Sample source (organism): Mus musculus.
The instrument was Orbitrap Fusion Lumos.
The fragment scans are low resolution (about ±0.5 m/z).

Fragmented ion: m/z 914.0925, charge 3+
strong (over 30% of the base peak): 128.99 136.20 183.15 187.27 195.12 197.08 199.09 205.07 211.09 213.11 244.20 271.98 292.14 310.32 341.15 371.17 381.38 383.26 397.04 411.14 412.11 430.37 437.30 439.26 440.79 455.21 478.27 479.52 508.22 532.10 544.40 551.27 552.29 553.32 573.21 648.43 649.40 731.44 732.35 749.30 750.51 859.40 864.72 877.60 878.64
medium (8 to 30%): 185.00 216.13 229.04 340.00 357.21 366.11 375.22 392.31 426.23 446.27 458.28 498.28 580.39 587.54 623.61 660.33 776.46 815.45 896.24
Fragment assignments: no assignments
Best match: unidentified